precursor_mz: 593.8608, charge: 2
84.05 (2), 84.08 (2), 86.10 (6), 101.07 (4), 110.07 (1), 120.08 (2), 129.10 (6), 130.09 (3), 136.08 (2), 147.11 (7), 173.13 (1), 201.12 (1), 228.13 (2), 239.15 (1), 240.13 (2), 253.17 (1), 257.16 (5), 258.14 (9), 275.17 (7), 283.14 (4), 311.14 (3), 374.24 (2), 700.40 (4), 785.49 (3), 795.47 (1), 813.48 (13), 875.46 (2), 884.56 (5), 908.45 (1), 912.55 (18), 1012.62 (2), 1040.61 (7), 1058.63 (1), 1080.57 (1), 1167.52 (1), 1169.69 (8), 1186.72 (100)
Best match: IRELTSLVQK [0.90]
PTMs: none; Theoretical neutral mass: 1185.7081 Da; Precursor error: -0.9 ppm; Bonds covered: 4 of 9; Neutral mass: 1185.707 Da
Fragment annotation: 147.11 [y1], 275.17 [y2], 374.24 [y3], 700.40 [b6], 813.48 [b7], 912.55 [b8], 1040.61 [b9], 129.10 [y1-H2O], 130.09 [y1-NH3], 257.16 [y2-H2O], 258.14 [y2-NH3], 253.17 [b2-NH3], 795.47 [b7-H2O], 785.49 [a7], 884.56 [a8], 1012.62 [a9], 1186.72 [parent], 84.05 [Imm-E-H2O], 84.08 [Imm-K-NH3], 86.10 [Imm-L/I], 101.07 [Imm-Q]

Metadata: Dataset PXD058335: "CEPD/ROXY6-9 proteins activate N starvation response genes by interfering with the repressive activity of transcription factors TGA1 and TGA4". Sample organism: Arabidopsis thaliana. Proximity labeling (TurboID) was used to identify proteins near the glutaredoxin-like protein ROXY9/CEPD in Arabidopsis roots, to understand how CEPDs activate nitrogen starvation response genes through TGA1/TGA4 transcription factors. Roots from UBQ10:HA2-TurboID-ROXY9 lines (cepd quadruple mutant background) and a UBQ10:HA2-TurboID control line, grown under full-nutrition or full-to-low nitrogen transfer regimes, were biotin-labeled in 4 independent experiments. The sample: strain: Col-0; material: root; treatment: biotin 150 µM, 1 h; extract: streptavidin pull-down of biotinylated proteins. Proteolytic enzyme: trypsin. Instrument: Q Exactive HF. Fragments with a clear isotope pattern were recalculated as singly charged ions.